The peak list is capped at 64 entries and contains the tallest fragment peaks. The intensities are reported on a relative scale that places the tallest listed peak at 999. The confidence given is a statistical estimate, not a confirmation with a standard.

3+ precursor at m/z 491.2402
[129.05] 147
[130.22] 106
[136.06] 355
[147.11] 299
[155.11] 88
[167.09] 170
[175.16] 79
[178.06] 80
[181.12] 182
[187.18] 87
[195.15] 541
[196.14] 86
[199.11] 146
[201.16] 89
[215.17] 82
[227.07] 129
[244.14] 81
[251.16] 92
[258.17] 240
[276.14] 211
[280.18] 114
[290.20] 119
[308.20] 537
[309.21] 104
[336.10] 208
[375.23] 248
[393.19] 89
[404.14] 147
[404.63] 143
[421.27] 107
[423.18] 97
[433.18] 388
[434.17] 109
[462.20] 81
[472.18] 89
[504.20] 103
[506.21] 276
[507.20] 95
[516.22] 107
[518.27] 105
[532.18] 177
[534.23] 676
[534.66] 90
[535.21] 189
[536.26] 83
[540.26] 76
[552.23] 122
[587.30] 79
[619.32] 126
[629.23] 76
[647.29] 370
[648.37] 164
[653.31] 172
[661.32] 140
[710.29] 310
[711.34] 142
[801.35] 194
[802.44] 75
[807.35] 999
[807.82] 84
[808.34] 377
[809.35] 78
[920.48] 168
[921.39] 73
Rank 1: EDIGHLPGYDVEK (prob. 99%)
Modifications: none
Precursor mass error: -0.2 ppm
Matched intensity: 45%
Cleavages seen: 7 of 12
From protein: (S)-8-amino-7-oxononanoate synthase BioU (bioU, Q111Q1)
Protein's organism: Trichodesmium erythraeum
Stretches of unproven order: E1-H5, Y9-D10
Matched peaks:
[129.05] 147 = ?
[130.22] 106 = ?
[136.06] 355 = immonium Y
[147.11] 299 = y1
[155.11] 88 = ?
[167.09] 170 = ?
[175.16] 79 = ?
[178.06] 80 = ?
[181.12] 182 = ?
[187.18] 87 = ?
[195.15] 541 = ?
[196.14] 86 = ?
[199.11] 146 = ?
[201.16] 89 = ?
[215.17] 82 = ?
[227.07] 129 = b2-H2O
[244.14] 81 = ?
[251.16] 92 = ?
[258.17] 240 = y2-H2O
[276.14] 211 = y2
[280.18] 114 = ?
[290.20] 119 = ?
[308.20] 537 = ?
[309.21] 104 = ?
[336.10] 208 = ?
[375.23] 248 = y3
[393.19] 89 = ?
[404.14] 147 = y7++ or y11-H2O+++
[404.63] 143 = ?
[421.27] 107 = ?
[423.18] 97 = ?
[433.18] 388 = ?
[434.17] 109 = ?
[462.20] 81 = ?
[472.18] 89 = ?
[504.20] 103 = ?
[506.21] 276 = ?
[507.20] 95 = ?
[516.22] 107 = ?
[518.27] 105 = ?
[532.18] 177 = ?
[534.23] 676 = b5-H2O
[534.66] 90 = ?
[535.21] 189 = ?
[536.26] 83 = ?
[540.26] 76 = b10-H2O++
[552.23] 122 = b5
[587.30] 79 = ?
[619.32] 126 = ?
[629.23] 76 = ?
[647.29] 370 = b6-H2O
[648.37] 164 = b6-H2O M+1
[653.31] 172 = y5
[661.32] 140 = ?
[710.29] 310 = y6
[711.34] 142 = y6 M+1
[801.35] 194 = b8-H2O
[802.44] 75 = b8-H2O M+1
[807.35] 999 = y7
[807.82] 84 = ?
[808.34] 377 = ?
[809.35] 78 = ?
[920.48] 168 = y8
[921.39] 73 = y8 M+1

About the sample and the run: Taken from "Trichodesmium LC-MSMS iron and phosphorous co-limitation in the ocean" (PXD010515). Sample source (organism): Trichodesmium erythraeum IMS101. Enzyme: trypsin. Instrument used: Orbitrap Fusion. MS2 resolution: low (0.5 m/z tolerance).